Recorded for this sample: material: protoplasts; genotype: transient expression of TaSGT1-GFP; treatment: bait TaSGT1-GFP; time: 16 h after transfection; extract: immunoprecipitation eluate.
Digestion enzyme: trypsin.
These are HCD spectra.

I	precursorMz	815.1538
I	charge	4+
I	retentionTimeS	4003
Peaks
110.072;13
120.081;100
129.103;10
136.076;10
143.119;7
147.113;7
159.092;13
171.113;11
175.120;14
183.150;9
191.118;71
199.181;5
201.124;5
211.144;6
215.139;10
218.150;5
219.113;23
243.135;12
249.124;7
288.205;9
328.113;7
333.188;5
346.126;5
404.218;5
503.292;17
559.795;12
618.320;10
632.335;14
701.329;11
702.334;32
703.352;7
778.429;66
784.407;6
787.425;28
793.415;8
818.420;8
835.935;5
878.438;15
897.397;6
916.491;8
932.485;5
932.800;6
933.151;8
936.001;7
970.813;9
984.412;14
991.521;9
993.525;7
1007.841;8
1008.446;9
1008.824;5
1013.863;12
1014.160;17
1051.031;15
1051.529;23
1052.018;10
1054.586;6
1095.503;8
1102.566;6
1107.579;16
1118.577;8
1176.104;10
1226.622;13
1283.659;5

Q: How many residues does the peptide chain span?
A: Peptide length = 28 residues.

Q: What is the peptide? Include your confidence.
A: AFEDTEITHIDDTVDPVRDLETISQELR
Posterior probability: 99%

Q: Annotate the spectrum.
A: 120.081 is imm. F; 191.118 is a_2; 778.429 is y_13++; 1051.529 is y_18++ M+1; 219.113 is b_2; 1107.579 is y_19++; 1051.031 is y_18++; 175.120 is y_1; 632.335 is y_5; 110.072 is imm. H; 1226.622 is y_21++; 243.135 is int(EI); 215.139 is int(IT); 1176.104 is y_20++; 970.813 is y_25+++; 288.205 is y_2; 936.001 is y_16++; 993.525 is y_17++; 328.113 is int(EDT-H2O); 784.407 is y_20+++; 932.485 is y_24+++; 346.126 is int(EDT); 835.935 is y_14++; 201.124 is int(TV)

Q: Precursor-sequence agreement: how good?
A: Since the calculated m/z is 815.1507, the error works out to +3.8 ppm.

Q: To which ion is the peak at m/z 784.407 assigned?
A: Ion y_20+++ is the peak at m/z 784.407: the last 20 residues (HIDDTVDPVRDLETISQELR), charge 3+.